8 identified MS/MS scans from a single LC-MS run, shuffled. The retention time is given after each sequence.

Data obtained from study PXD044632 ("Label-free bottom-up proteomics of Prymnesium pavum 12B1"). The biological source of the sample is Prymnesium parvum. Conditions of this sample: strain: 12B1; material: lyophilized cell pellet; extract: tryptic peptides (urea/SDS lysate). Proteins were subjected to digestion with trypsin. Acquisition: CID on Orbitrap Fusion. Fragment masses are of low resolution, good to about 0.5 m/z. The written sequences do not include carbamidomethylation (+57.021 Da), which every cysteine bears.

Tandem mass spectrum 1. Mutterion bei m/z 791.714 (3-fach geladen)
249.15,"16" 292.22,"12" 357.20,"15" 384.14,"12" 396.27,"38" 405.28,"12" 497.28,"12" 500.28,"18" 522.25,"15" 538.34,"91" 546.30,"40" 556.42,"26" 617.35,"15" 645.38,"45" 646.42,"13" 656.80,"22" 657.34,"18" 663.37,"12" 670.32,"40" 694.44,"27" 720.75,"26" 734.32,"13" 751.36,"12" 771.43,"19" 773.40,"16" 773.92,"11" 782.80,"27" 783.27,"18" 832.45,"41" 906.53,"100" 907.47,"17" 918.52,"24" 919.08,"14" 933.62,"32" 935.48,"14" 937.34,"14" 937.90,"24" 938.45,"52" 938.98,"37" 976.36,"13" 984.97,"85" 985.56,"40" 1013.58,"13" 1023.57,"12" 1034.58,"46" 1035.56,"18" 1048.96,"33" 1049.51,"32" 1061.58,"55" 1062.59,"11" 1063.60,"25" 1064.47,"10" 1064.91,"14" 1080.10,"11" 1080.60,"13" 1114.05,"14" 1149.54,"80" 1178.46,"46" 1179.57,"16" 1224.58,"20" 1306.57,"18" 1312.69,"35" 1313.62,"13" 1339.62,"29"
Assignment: LYKPSGWTQYDQDPGVYEVK
Confidence in the match: 99%
Peak annotations:
249.15,"16" [a2+] 292.22,"12" [n/a] 357.20,"15" [n/a] 384.14,"12" [n/a] 396.27,"38" [y7++] 405.28,"12" [b3+] 497.28,"12" [n/a] 500.28,"18" [n/a] 522.25,"15" [n/a] 538.34,"91" [y4+] 546.30,"40" [n/a] 556.42,"26" [n/a] 617.35,"15" [n/a] 645.38,"45" [n/a] 646.42,"13" [n/a] 656.80,"22" [y11++] 657.34,"18" [n/a] 663.37,"12" [n/a] 670.32,"40" [b11++] 694.44,"27" [y6+] 720.75,"26" [y12++] 734.32,"13" [b12++] 751.36,"12" [n/a] 771.43,"19" [y13++] 773.40,"16" [n/a] 773.92,"11" [n/a] 782.80,"27" [n/a] 783.27,"18" [n/a] 832.45,"41" [b7+] 906.53,"100" [y8+] 907.47,"17" [y8+ isotope] 918.52,"24" [b16++] 919.08,"14" [n/a] 933.62,"32" [b8+] 935.48,"14" [n/a] 937.34,"14" [n/a] 937.90,"24" [n/a] 938.45,"52" [n/a] 938.98,"37" [n/a] 976.36,"13" [n/a] 984.97,"85" [y17++] 985.56,"40" [n/a] 1013.58,"13" [n/a] 1023.57,"12" [n/a] 1034.58,"46" [y9+] 1035.56,"18" [y9+ isotope] 1048.96,"33" [y18++] 1049.51,"32" [n/a] 1061.58,"55" [b9+] 1062.59,"11" [b9+ isotope] 1063.60,"25" [n/a] 1064.47,"10" [n/a] 1064.91,"14" [b18++] 1080.10,"11" [n/a] 1080.60,"13" [n/a] 1114.05,"14" [b19++] 1149.54,"80" [y10+] 1178.46,"46" [n/a] 1179.57,"16" [n/a] 1224.58,"20" [b10+] 1306.57,"18" [n/a] 1312.69,"35" [y11+] 1313.62,"13" [y11+ isotope] 1339.62,"29" [b11+]
Retention time: 82.1 min

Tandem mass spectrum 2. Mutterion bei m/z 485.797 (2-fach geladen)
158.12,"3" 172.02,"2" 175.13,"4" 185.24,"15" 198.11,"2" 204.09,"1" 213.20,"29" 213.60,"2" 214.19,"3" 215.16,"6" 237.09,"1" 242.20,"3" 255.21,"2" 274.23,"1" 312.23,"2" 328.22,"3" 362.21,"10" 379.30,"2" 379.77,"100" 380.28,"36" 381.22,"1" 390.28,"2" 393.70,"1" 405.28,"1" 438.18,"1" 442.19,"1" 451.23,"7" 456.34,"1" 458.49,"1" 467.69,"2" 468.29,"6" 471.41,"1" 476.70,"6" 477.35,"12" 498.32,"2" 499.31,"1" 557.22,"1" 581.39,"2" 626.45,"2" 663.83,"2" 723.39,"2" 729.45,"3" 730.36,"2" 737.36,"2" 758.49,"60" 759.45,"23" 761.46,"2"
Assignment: VLPASLGVSK
Confidence in the match: 98%
Peak annotations:
158.12,"3" [n/a] 172.02,"2" [n/a] 175.13,"4" [n/a] 185.24,"15" [a2+] 198.11,"2" [n/a] 204.09,"1" [n/a] 213.20,"29" [b2+] 213.60,"2" [n/a] 214.19,"3" [n/a] 215.16,"6" [n/a] 237.09,"1" [n/a] 242.20,"3" [n/a] 255.21,"2" [n/a] 274.23,"1" [n/a] 312.23,"2" [n/a] 328.22,"3" [n/a] 362.21,"10" [n/a] 379.30,"2" [n/a] 379.77,"100" [y8++] 380.28,"36" [n/a] 381.22,"1" [n/a] 390.28,"2" [n/a] 393.70,"1" [n/a] 405.28,"1" [n/a] 438.18,"1" [n/a] 442.19,"1" [n/a] 451.23,"7" [n/a] 456.34,"1" [n/a] 458.49,"1" [n/a] 467.69,"2" [n/a] 468.29,"6" [b5+] 471.41,"1" [n/a] 476.70,"6" [n/a] 477.35,"12" [n/a] 498.32,"2" [n/a] 499.31,"1" [n/a] 557.22,"1" [n/a] 581.39,"2" [n/a] 626.45,"2" [n/a] 663.83,"2" [n/a] 723.39,"2" [n/a] 729.45,"3" [n/a] 730.36,"2" [n/a] 737.36,"2" [b8+] 758.49,"60" [y8+] 759.45,"23" [y8+ isotope] 761.46,"2" [n/a]
Retention time: 54.1 min

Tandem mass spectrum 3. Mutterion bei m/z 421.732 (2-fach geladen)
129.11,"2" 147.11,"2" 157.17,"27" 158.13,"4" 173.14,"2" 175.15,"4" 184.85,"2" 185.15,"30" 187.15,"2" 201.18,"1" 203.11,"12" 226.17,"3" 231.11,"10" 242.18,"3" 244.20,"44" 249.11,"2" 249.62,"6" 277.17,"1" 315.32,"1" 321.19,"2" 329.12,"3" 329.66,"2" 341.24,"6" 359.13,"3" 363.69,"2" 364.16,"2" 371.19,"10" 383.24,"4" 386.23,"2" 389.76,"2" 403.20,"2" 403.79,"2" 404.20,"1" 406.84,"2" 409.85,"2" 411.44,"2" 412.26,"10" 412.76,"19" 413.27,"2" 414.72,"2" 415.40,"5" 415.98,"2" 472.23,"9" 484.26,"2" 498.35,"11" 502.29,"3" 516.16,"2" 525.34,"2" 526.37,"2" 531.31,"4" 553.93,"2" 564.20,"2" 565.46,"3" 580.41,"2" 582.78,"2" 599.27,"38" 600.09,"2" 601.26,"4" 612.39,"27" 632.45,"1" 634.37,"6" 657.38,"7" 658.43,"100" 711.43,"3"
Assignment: ALGEIDPK
Confidence in the match: 99%
Peak annotations:
129.11,"2" [n/a] 147.11,"2" [n/a] 157.17,"27" [a2+] 158.13,"4" [n/a] 173.14,"2" [n/a] 175.15,"4" [n/a] 184.85,"2" [n/a] 185.15,"30" [b2+] 187.15,"2" [n/a] 201.18,"1" [n/a] 203.11,"12" [n/a] 226.17,"3" [y2-H2O+] 231.11,"10" [n/a] 242.18,"3" [b3+] 244.20,"44" [y2+] 249.11,"2" [n/a] 249.62,"6" [n/a] 277.17,"1" [n/a] 315.32,"1" [n/a] 321.19,"2" [n/a] 329.12,"3" [n/a] 329.66,"2" [y6++] 341.24,"6" [y3-H2O+] 359.13,"3" [y3+] 363.69,"2" [n/a] 364.16,"2" [n/a] 371.19,"10" [b4+] 383.24,"4" [n/a] 386.23,"2" [y7++] 389.76,"2" [n/a] 403.20,"2" [n/a] 403.79,"2" [n/a] 404.20,"1" [n/a] 406.84,"2" [n/a] 409.85,"2" [n/a] 411.44,"2" [n/a] 412.26,"10" [n/a] 412.76,"19" [precursor-H2O++] 413.27,"2" [n/a] 414.72,"2" [n/a] 415.40,"5" [n/a] 415.98,"2" [n/a] 472.23,"9" [y4+] 484.26,"2" [b5+] 498.35,"11" [n/a] 502.29,"3" [n/a] 516.16,"2" [n/a] 525.34,"2" [n/a] 526.37,"2" [n/a] 531.31,"4" [n/a] 553.93,"2" [n/a] 564.20,"2" [n/a] 565.46,"3" [n/a] 580.41,"2" [n/a] 582.78,"2" [n/a] 599.27,"38" [b6+] 600.09,"2" [b6+ isotope] 601.26,"4" [y5+] 612.39,"27" [n/a] 632.45,"1" [n/a] 634.37,"6" [n/a] 657.38,"7" [n/a] 658.43,"100" [y6+] 711.43,"3" [n/a]
Retention time: 37.0 min

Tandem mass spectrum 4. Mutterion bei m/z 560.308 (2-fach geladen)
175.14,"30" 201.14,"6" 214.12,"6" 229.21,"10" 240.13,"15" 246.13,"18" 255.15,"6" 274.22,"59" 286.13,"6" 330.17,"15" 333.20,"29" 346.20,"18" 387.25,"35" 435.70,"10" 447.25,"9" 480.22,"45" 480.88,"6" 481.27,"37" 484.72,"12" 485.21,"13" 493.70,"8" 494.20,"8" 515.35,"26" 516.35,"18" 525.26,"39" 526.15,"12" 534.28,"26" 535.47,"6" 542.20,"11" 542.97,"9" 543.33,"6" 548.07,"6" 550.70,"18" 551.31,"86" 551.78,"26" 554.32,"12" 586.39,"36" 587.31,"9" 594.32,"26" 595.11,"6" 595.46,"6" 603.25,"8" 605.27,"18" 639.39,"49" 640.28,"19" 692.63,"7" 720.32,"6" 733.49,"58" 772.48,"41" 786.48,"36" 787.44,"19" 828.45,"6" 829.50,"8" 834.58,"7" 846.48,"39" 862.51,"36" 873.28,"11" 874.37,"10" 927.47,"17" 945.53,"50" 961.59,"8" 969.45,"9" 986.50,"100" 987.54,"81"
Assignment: GTVEFAQLVR
Confidence in the match: 99%
Peak annotations:
175.14,"30" [y1+] 201.14,"6" [n/a] 214.12,"6" [n/a] 229.21,"10" [n/a] 240.13,"15" [b3-H2O+] 246.13,"18" [n/a] 255.15,"6" [n/a] 274.22,"59" [y2+] 286.13,"6" [n/a] 330.17,"15" [n/a] 333.20,"29" [n/a] 346.20,"18" [n/a] 387.25,"35" [y3+ or b4+] 435.70,"10" [n/a] 447.25,"9" [n/a] 480.22,"45" [n/a] 480.88,"6" [n/a] 481.27,"37" [n/a] 484.72,"12" [n/a] 485.21,"13" [n/a] 493.70,"8" [n/a] 494.20,"8" [n/a] 515.35,"26" [y4+] 516.35,"18" [n/a] 525.26,"39" [n/a] 526.15,"12" [n/a] 534.28,"26" [b5+] 535.47,"6" [b5+ isotope] 542.20,"11" [n/a] 542.97,"9" [n/a] 543.33,"6" [n/a] 548.07,"6" [n/a] 550.70,"18" [n/a] 551.31,"86" [precursor-H2O++] 551.78,"26" [n/a] 554.32,"12" [n/a] 586.39,"36" [y5+] 587.31,"9" [n/a] 594.32,"26" [n/a] 595.11,"6" [n/a] 595.46,"6" [n/a] 603.25,"8" [n/a] 605.27,"18" [b6+] 639.39,"49" [n/a] 640.28,"19" [n/a] 692.63,"7" [n/a] 720.32,"6" [n/a] 733.49,"58" [y6+] 772.48,"41" [n/a] 786.48,"36" [n/a] 787.44,"19" [n/a] 828.45,"6" [b8-H2O+] 829.50,"8" [b8-NH3+] 834.58,"7" [n/a] 846.48,"39" [b8+] 862.51,"36" [y7+] 873.28,"11" [n/a] 874.37,"10" [n/a] 927.47,"17" [b9-H2O+] 945.53,"50" [b9+] 961.59,"8" [y8+] 969.45,"9" [n/a] 986.50,"100" [n/a] 987.54,"81" [n/a]
Retention time: 79.7 min

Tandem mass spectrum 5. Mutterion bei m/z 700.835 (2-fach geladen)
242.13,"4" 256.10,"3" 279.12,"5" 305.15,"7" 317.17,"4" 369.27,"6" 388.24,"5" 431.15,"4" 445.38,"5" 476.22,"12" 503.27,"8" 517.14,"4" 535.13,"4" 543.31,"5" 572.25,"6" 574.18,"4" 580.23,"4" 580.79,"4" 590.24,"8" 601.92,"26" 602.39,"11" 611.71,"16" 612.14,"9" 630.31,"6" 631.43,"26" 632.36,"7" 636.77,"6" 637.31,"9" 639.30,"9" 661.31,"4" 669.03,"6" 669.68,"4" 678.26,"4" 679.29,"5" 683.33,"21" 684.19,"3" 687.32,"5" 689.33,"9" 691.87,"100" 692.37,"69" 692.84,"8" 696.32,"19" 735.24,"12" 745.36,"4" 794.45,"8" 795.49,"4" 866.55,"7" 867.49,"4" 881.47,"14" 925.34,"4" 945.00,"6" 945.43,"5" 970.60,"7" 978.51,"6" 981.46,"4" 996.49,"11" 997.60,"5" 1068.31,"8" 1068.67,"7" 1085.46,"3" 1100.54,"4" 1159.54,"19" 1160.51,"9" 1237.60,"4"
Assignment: QIYDSYGEQGLK
Confidence in the match: 99%
Peak annotations:
242.13,"4" [n/a] 256.10,"3" [n/a] 279.12,"5" [n/a] 305.15,"7" [n/a] 317.17,"4" [y3+] 369.27,"6" [n/a] 388.24,"5" [b3-NH3+] 431.15,"4" [n/a] 445.38,"5" [y4+] 476.22,"12" [n/a] 503.27,"8" [b4-NH3+] 517.14,"4" [n/a] 535.13,"4" [n/a] 543.31,"5" [n/a] 572.25,"6" [n/a] 574.18,"4" [n/a] 580.23,"4" [n/a] 580.79,"4" [n/a] 590.24,"8" [b5-NH3+] 601.92,"26" [n/a] 602.39,"11" [n/a] 611.71,"16" [n/a] 612.14,"9" [n/a] 630.31,"6" [n/a] 631.43,"26" [y6+] 632.36,"7" [y6+ isotope] 636.77,"6" [n/a] 637.31,"9" [y11++] 639.30,"9" [n/a] 661.31,"4" [n/a] 669.03,"6" [n/a] 669.68,"4" [n/a] 678.26,"4" [n/a] 679.29,"5" [n/a] 683.33,"21" [n/a] 684.19,"3" [n/a] 687.32,"5" [n/a] 689.33,"9" [n/a] 691.87,"100" [precursor-H2O++] 692.37,"69" [n/a] 692.84,"8" [n/a] 696.32,"19" [n/a] 735.24,"12" [n/a] 745.36,"4" [n/a] 794.45,"8" [y7+] 795.49,"4" [y7+ isotope] 866.55,"7" [n/a] 867.49,"4" [n/a] 881.47,"14" [y8+] 925.34,"4" [n/a] 945.00,"6" [n/a] 945.43,"5" [n/a] 970.60,"7" [n/a] 978.51,"6" [y9-H2O+] 981.46,"4" [n/a] 996.49,"11" [y9+] 997.60,"5" [y9+ isotope] 1068.31,"8" [n/a] 1068.67,"7" [n/a] 1085.46,"3" [n/a] 1100.54,"4" [n/a] 1159.54,"19" [y10+] 1160.51,"9" [y10+ isotope] 1237.60,"4" [b11-NH3+]
Retention time: 60.1 min

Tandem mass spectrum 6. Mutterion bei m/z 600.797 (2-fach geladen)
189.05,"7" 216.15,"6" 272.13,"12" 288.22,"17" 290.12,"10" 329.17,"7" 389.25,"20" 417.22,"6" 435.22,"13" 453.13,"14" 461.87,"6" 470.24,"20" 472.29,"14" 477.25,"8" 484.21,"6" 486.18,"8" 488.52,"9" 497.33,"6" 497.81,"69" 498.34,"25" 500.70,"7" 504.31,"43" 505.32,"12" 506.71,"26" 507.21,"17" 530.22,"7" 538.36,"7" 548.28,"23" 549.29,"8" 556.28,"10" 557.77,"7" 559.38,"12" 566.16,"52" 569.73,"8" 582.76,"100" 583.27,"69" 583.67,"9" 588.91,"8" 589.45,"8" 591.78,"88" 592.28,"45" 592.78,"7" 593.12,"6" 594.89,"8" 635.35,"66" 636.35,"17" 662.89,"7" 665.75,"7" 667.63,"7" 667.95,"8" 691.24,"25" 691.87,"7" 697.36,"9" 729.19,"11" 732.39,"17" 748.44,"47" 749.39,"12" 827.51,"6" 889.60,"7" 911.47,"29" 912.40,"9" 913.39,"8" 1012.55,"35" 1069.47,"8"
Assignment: TSTYLMDTLR
Confidence in the match: 99%
Peak annotations:
189.05,"7" [b2+] 216.15,"6" [n/a] 272.13,"12" [b3-H2O+] 288.22,"17" [y2+] 290.12,"10" [b3+] 329.17,"7" [n/a] 389.25,"20" [y3+] 417.22,"6" [n/a] 435.22,"13" [b4-H2O+] 453.13,"14" [b4+] 461.87,"6" [n/a] 470.24,"20" [n/a] 472.29,"14" [n/a] 477.25,"8" [n/a] 484.21,"6" [n/a] 486.18,"8" [n/a] 488.52,"9" [n/a] 497.33,"6" [n/a] 497.81,"69" [y8-H2O++] 498.34,"25" [n/a] 500.70,"7" [n/a] 504.31,"43" [y4+] 505.32,"12" [y4+ isotope] 506.71,"26" [y8++] 507.21,"17" [n/a] 530.22,"7" [n/a] 538.36,"7" [a5+] 548.28,"23" [b5-H2O+] 549.29,"8" [b5-H2O+ isotope] 556.28,"10" [n/a] 557.77,"7" [n/a] 559.38,"12" [n/a] 566.16,"52" [b5+] 569.73,"8" [n/a] 582.76,"100" [n/a] 583.27,"69" [n/a] 583.67,"9" [n/a] 588.91,"8" [n/a] 589.45,"8" [n/a] 591.78,"88" [precursor-H2O++] 592.28,"45" [n/a] 592.78,"7" [n/a] 593.12,"6" [n/a] 594.89,"8" [n/a] 635.35,"66" [y5+] 636.35,"17" [y5+ isotope] 662.89,"7" [n/a] 665.75,"7" [n/a] 667.63,"7" [n/a] 667.95,"8" [n/a] 691.24,"25" [n/a] 691.87,"7" [n/a] 697.36,"9" [b6+] 729.19,"11" [n/a] 732.39,"17" [n/a] 748.44,"47" [y6+] 749.39,"12" [y6+ isotope] 827.51,"6" [n/a] 889.60,"7" [n/a] 911.47,"29" [y7+] 912.40,"9" [y7+ isotope] 913.39,"8" [b8+] 1012.55,"35" [y8+] 1069.47,"8" [n/a]
Retention time: 76.3 min

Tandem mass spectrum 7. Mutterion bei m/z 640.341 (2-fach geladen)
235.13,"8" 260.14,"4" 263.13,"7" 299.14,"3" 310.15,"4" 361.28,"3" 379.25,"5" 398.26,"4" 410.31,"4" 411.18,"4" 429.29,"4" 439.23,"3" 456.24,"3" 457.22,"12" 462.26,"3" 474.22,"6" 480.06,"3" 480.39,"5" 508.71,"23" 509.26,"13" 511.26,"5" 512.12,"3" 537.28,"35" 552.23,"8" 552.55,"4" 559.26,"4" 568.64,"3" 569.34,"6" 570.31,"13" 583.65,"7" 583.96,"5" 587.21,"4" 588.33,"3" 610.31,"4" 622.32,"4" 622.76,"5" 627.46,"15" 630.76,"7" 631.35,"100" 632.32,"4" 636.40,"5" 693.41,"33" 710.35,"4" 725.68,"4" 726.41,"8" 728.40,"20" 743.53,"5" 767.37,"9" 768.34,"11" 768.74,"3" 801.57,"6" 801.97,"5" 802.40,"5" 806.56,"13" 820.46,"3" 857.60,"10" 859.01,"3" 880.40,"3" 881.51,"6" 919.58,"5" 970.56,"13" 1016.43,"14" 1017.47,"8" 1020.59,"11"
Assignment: QMTILGVGTFGR
Confidence in the match: 99%
Peak annotations:
235.13,"8" [n/a] 260.14,"4" [b2+] 263.13,"7" [n/a] 299.14,"3" [n/a] 310.15,"4" [n/a] 361.28,"3" [n/a] 379.25,"5" [y3+] 398.26,"4" [n/a] 410.31,"4" [n/a] 411.18,"4" [n/a] 429.29,"4" [n/a] 439.23,"3" [n/a] 456.24,"3" [b4-H2O+] 457.22,"12" [b4-NH3+] 462.26,"3" [y4-H2O+] 474.22,"6" [b4+] 480.06,"3" [n/a] 480.39,"5" [y4+] 508.71,"23" [n/a] 509.26,"13" [n/a] 511.26,"5" [n/a] 512.12,"3" [n/a] 537.28,"35" [y5+] 552.23,"8" [n/a] 552.55,"4" [n/a] 559.26,"4" [a5+] 568.64,"3" [n/a] 569.34,"6" [b5-H2O+] 570.31,"13" [b5-NH3+] 583.65,"7" [n/a] 583.96,"5" [n/a] 587.21,"4" [b5+] 588.33,"3" [n/a] 610.31,"4" [n/a] 622.32,"4" [n/a] 622.76,"5" [n/a] 627.46,"15" [b6-NH3+] 630.76,"7" [n/a] 631.35,"100" [precursor-H2O++] 632.32,"4" [n/a] 636.40,"5" [y6+] 693.41,"33" [y7+] 710.35,"4" [n/a] 725.68,"4" [n/a] 726.41,"8" [b7-NH3+] 728.40,"20" [n/a] 743.53,"5" [b7+] 767.37,"9" [n/a] 768.34,"11" [n/a] 768.74,"3" [n/a] 801.57,"6" [n/a] 801.97,"5" [n/a] 802.40,"5" [n/a] 806.56,"13" [y8+] 820.46,"3" [n/a] 857.60,"10" [n/a] 859.01,"3" [n/a] 880.40,"3" [n/a] 881.51,"6" [n/a] 919.58,"5" [y9+] 970.56,"13" [n/a] 1016.43,"14" [n/a] 1017.47,"8" [n/a] 1020.59,"11" [y10+]
Retention time: 95.3 min

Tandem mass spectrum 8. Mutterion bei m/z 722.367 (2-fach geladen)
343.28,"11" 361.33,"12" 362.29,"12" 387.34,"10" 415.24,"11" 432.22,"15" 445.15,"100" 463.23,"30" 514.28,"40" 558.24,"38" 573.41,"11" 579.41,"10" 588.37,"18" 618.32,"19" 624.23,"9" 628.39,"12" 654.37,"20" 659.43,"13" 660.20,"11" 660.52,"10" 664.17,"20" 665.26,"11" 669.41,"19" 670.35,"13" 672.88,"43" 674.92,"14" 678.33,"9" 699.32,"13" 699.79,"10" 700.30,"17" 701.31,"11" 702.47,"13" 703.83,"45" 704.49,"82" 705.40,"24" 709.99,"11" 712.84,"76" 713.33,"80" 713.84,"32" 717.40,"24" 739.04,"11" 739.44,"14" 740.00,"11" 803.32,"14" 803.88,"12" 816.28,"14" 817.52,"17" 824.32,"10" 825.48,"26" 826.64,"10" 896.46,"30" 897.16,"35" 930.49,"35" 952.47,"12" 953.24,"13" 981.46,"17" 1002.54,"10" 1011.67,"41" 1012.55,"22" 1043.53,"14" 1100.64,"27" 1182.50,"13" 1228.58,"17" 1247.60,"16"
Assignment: VPFGLNVENQNGR
Confidence in the match: 99%
Peak annotations:
343.28,"11" [n/a] 361.33,"12" [n/a] 362.29,"12" [n/a] 387.34,"10" [n/a] 415.24,"11" [n/a] 432.22,"15" [n/a] 445.15,"100" [n/a] 463.23,"30" [n/a] 514.28,"40" [b5+] 558.24,"38" [n/a] 573.41,"11" [n/a] 579.41,"10" [n/a] 588.37,"18" [y5+] 618.32,"19" [n/a] 624.23,"9" [n/a] 628.39,"12" [b6+] 654.37,"20" [n/a] 659.43,"13" [n/a] 660.20,"11" [n/a] 660.52,"10" [n/a] 664.17,"20" [n/a] 665.26,"11" [n/a] 669.41,"19" [n/a] 670.35,"13" [n/a] 672.88,"43" [y12++] 674.92,"14" [n/a] 678.33,"9" [n/a] 699.32,"13" [n/a] 699.79,"10" [n/a] 700.30,"17" [n/a] 701.31,"11" [n/a] 702.47,"13" [n/a] 703.83,"45" [n/a] 704.49,"82" [n/a] 705.40,"24" [n/a] 709.99,"11" [n/a] 712.84,"76" [n/a] 713.33,"80" [precursor-H2O++] 713.84,"32" [n/a] 717.40,"24" [y6+] 739.04,"11" [n/a] 739.44,"14" [n/a] 740.00,"11" [n/a] 803.32,"14" [n/a] 803.88,"12" [n/a] 816.28,"14" [n/a] 817.52,"17" [n/a] 824.32,"10" [n/a] 825.48,"26" [n/a] 826.64,"10" [n/a] 896.46,"30" [n/a] 897.16,"35" [n/a] 930.49,"35" [y8+] 952.47,"12" [b9-H2O+] 953.24,"13" [n/a] 981.46,"17" [n/a] 1002.54,"10" [n/a] 1011.67,"41" [n/a] 1012.55,"22" [n/a] 1043.53,"14" [y9+] 1100.64,"27" [y10+] 1182.50,"13" [n/a] 1228.58,"17" [n/a] 1247.60,"16" [y11+]
Retention time: 71.5 min